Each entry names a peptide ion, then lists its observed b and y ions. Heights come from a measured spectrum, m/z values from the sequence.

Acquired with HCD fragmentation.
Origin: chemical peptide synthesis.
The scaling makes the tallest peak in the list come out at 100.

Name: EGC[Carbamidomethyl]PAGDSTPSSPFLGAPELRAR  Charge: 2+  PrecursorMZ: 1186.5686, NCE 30
BEGIN PEAKS
m/z: 175.12, height: 6.1, annotation: y1
m/z: 246.16, height: 3.1, annotation: y2
m/z: 347.10, height: 2.1, annotation: b3
m/z: 515.34, height: 10.8, annotation: y4
m/z: 687.24, height: 2.9, annotation: b7
m/z: 741.44, height: 4.6, annotation: y6
m/z: 749.41, height: 8.2, annotation: y14 2+
m/z: 799.94, height: 3.7, annotation: y15 2+
m/z: 843.45, height: 100.0, annotation: y16 2+
m/z: 900.97, height: 2.6, annotation: y17 2+
m/z: 929.48, height: 3.2, annotation: y18 2+
m/z: 1013.52, height: 12.0, annotation: y20 2+
m/z: 1093.54, height: 4.2, annotation: y21 2+
m/z: 1122.05, height: 21.8, annotation: y22 2+
m/z: 1226.70, height: 3.4, annotation: y11
m/z: 1497.82, height: 2.7, annotation: y14
END PEAKS

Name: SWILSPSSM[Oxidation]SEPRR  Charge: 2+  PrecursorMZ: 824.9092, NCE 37
BEGIN PEAKS
m/z: 175.12, height: 18.3, annotation: y1
m/z: 274.12, height: 100.0, annotation: b2
m/z: 387.20, height: 31.9, annotation: b3
m/z: 428.27, height: 18.8, annotation: y3
m/z: 531.75, height: 2.7, annotation: y9 2+
m/z: 587.32, height: 3.0, annotation: b5
m/z: 631.81, height: 2.8, annotation: y11 2+
m/z: 644.35, height: 2.7, annotation: y5
m/z: 965.45, height: 1.4, annotation: y8
m/z: 1062.50, height: 3.5, annotation: y9
m/z: 1149.53, height: 3.3, annotation: y10
m/z: 1262.62, height: 2.3, annotation: y11
END PEAKS

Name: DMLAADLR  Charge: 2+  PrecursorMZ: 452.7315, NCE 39
BEGIN PEAKS
m/z: 175.12, height: 44.5, annotation: y1
m/z: 247.07, height: 40.6, annotation: b2
m/z: 288.20, height: 100.0, annotation: y2
m/z: 360.16, height: 3.2, annotation: b3
m/z: 403.23, height: 8.7, annotation: y3
m/z: 474.27, height: 29.8, annotation: y4
m/z: 545.30, height: 77.4, annotation: y5
m/z: 658.39, height: 44.4, annotation: y6
m/z: 789.43, height: 0.6, annotation: y7
END PEAKS

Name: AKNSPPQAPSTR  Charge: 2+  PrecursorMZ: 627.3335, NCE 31
BEGIN PEAKS
m/z: 175.12, height: 2.2, annotation: y1
m/z: 200.14, height: 25.0, annotation: b2
m/z: 276.17, height: 0.3, annotation: y2
m/z: 314.18, height: 12.6, annotation: b3
m/z: 330.18, height: 1.9, annotation: y6 2+
m/z: 363.20, height: 0.8, annotation: y3
m/z: 378.70, height: 3.8, annotation: y7 2+
m/z: 401.21, height: 19.4, annotation: b4
m/z: 427.23, height: 43.8, annotation: y8 2+
m/z: 460.25, height: 16.1, annotation: y4
m/z: 470.75, height: 1.6, annotation: y9 2+
m/z: 498.27, height: 3.6, annotation: b5
m/z: 527.77, height: 0.8, annotation: y10 2+
m/z: 531.29, height: 9.0, annotation: y5
m/z: 591.81, height: 12.7, annotation: y11 2+
m/z: 659.35, height: 3.0, annotation: y6
m/z: 723.38, height: 2.5, annotation: b7
m/z: 756.40, height: 31.7, annotation: y7
m/z: 794.42, height: 4.5, annotation: b8
m/z: 853.45, height: 100.0, annotation: y8
m/z: 940.48, height: 36.9, annotation: y9
m/z: 1054.53, height: 51.7, annotation: y10
m/z: 1079.55, height: 0.4, annotation: b11
END PEAKS

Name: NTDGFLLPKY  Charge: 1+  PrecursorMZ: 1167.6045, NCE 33
BEGIN PEAKS
m/z: 216.10, height: 14.4, annotation: b2
m/z: 310.18, height: 25.1, annotation: y2
m/z: 331.12, height: 5.4, annotation: b3
m/z: 388.15, height: 17.9, annotation: b4
m/z: 407.23, height: 100.0, annotation: y3
m/z: 520.31, height: 30.8, annotation: y4
m/z: 535.21, height: 43.8, annotation: b5
m/z: 633.40, height: 8.3, annotation: y5
m/z: 648.30, height: 39.6, annotation: b6
m/z: 761.38, height: 16.7, annotation: b7
m/z: 837.49, height: 12.0, annotation: y7
m/z: 952.51, height: 2.7, annotation: y8
END PEAKS

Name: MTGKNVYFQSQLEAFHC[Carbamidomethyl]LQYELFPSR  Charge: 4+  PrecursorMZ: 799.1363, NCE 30
BEGIN PEAKS
m/z: 175.12, height: 13.8, annotation: y1
m/z: 233.10, height: 20.1, annotation: b2
m/z: 253.64, height: 5.0, annotation: y4 2+
m/z: 359.20, height: 100.0, annotation: y3
m/z: 397.70, height: 7.7, annotation: b7 2+
m/z: 418.21, height: 5.9, annotation: b4
m/z: 471.23, height: 10.1, annotation: b8 2+
m/z: 506.27, height: 78.0, annotation: y4
m/z: 520.26, height: 4.9, annotation: y8 2+
m/z: 532.25, height: 5.9, annotation: b5
m/z: 535.26, height: 18.3, annotation: b9 2+
m/z: 578.78, height: 8.3, annotation: b10 2+
m/z: 619.36, height: 73.1, annotation: y5
m/z: 631.32, height: 34.7, annotation: b6
m/z: 699.35, height: 7.3, annotation: b12 2+
m/z: 725.35, height: 30.8, annotation: y11 2+
m/z: 748.40, height: 47.0, annotation: y6
m/z: 794.39, height: 49.7, annotation: b7
m/z: 834.40, height: 35.7, annotation: y13 2+
m/z: 898.92, height: 43.8, annotation: y14 2+
m/z: 911.46, height: 52.0, annotation: y7
m/z: 941.45, height: 37.8, annotation: b16 2+
m/z: 941.45, height: 37.8, annotation: b8
m/z: 955.47, height: 59.2, annotation: y15 2+
m/z: 1019.50, height: 11.6, annotation: y16 2+
m/z: 1021.50, height: 8.0, annotation: y25 3+
m/z: 1039.52, height: 22.6, annotation: y8
m/z: 1063.01, height: 58.7, annotation: y17 2+
m/z: 1069.51, height: 17.5, annotation: b9
m/z: 1127.04, height: 7.8, annotation: y18 2+
m/z: 1142.04, height: 12.0, annotation: b19 2+
m/z: 1152.60, height: 13.1, annotation: y9
m/z: 1200.58, height: 8.2, annotation: y19 2+
m/z: 1312.64, height: 24.5, annotation: y10
m/z: 1449.69, height: 12.4, annotation: y11
END PEAKS

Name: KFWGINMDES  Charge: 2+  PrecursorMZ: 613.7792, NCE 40
BEGIN PEAKS
m/z: 106.05, height: 100.0, annotation: y1
m/z: 235.09, height: 9.2, annotation: y2
m/z: 276.17, height: 27.2, annotation: b2
m/z: 350.12, height: 4.9, annotation: y3
m/z: 439.22, height: 1.3, annotation: b7 2+
m/z: 462.25, height: 45.2, annotation: b3
m/z: 481.16, height: 1.4, annotation: y4
m/z: 519.27, height: 34.8, annotation: b4
m/z: 632.36, height: 56.6, annotation: b5
m/z: 746.40, height: 39.9, annotation: b6
m/z: 877.44, height: 9.5, annotation: b7
m/z: 992.47, height: 18.8, annotation: b8
END PEAKS

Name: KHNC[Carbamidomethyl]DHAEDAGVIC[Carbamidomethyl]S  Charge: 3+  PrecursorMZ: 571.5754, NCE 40
BEGIN PEAKS
m/z: 106.05, height: 20.0, annotation: y1
m/z: 266.08, height: 48.6, annotation: y2
m/z: 266.16, height: 4.0, annotation: b2
m/z: 396.66, height: 6.4, annotation: b6 2+
m/z: 432.18, height: 7.0, annotation: b7 2+
m/z: 496.70, height: 12.6, annotation: b8 2+
m/z: 554.22, height: 34.6, annotation: b9 2+
m/z: 589.74, height: 20.9, annotation: b10 2+
m/z: 618.25, height: 100.0, annotation: b11 2+
m/z: 655.26, height: 3.9, annotation: b5
m/z: 667.78, height: 23.0, annotation: b12 2+
m/z: 863.36, height: 3.9, annotation: b7
m/z: 1235.49, height: 3.8, annotation: b11
END PEAKS

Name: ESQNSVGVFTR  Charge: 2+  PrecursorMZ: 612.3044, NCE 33
BEGIN PEAKS
m/z: 175.12, height: 10.3, annotation: y1
m/z: 217.08, height: 1.9, annotation: b2
m/z: 276.17, height: 8.9, annotation: y2
m/z: 345.14, height: 2.2, annotation: b3
m/z: 423.24, height: 33.5, annotation: y3
m/z: 459.18, height: 1.3, annotation: b4
m/z: 522.30, height: 8.9, annotation: y4
m/z: 546.22, height: 2.4, annotation: b5
m/z: 547.78, height: 0.3, annotation: y10 2+
m/z: 579.32, height: 100.0, annotation: y5
m/z: 678.39, height: 33.8, annotation: y6
m/z: 702.31, height: 0.4, annotation: b7
m/z: 765.43, height: 32.3, annotation: y7
m/z: 801.37, height: 0.3, annotation: b8
m/z: 879.47, height: 32.7, annotation: y8
m/z: 1007.53, height: 4.6, annotation: y9
m/z: 1094.56, height: 0.9, annotation: y10
END PEAKS

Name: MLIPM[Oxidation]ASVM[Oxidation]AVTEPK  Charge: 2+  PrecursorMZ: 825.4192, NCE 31
BEGIN PEAKS
m/z: 147.11, height: 3.0, annotation: y1
m/z: 244.17, height: 24.3, annotation: y2
m/z: 245.13, height: 42.6, annotation: b2
m/z: 358.22, height: 3.3, annotation: b3
m/z: 373.21, height: 1.2, annotation: y3
m/z: 474.26, height: 6.8, annotation: y4
m/z: 573.32, height: 2.4, annotation: y5
m/z: 598.29, height: 3.9, annotation: y11 2+
m/z: 644.36, height: 3.2, annotation: y6
m/z: 646.81, height: 100.0, annotation: y12 2+
m/z: 703.36, height: 4.2, annotation: y13 2+
m/z: 791.40, height: 7.1, annotation: y7
m/z: 890.47, height: 3.8, annotation: y8
m/z: 977.50, height: 8.9, annotation: y9
m/z: 1048.53, height: 18.4, annotation: y10
m/z: 1195.57, height: 3.2, annotation: y11
m/z: 1292.62, height: 19.7, annotation: y12
END PEAKS

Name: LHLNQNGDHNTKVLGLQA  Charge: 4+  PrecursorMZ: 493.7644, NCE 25
BEGIN PEAKS
m/z: 218.11, height: 4.2, annotation: y2
m/z: 251.15, height: 74.7, annotation: b2
m/z: 364.23, height: 8.8, annotation: b3
m/z: 478.28, height: 5.7, annotation: b4
m/z: 528.95, height: 14.9, annotation: b14 3+
m/z: 547.95, height: 46.9, annotation: b15 3+
m/z: 585.65, height: 100.0, annotation: b16 3+
m/z: 622.79, height: 6.3, annotation: b11 2+
m/z: 626.84, height: 5.8, annotation: y12 2+
m/z: 628.33, height: 20.1, annotation: b17 3+
m/z: 683.86, height: 7.7, annotation: y13 2+
m/z: 686.84, height: 22.9, annotation: b12 2+
m/z: 736.37, height: 19.1, annotation: b13 2+
m/z: 792.92, height: 15.0, annotation: b14 2+
m/z: 821.43, height: 55.7, annotation: b15 2+
END PEAKS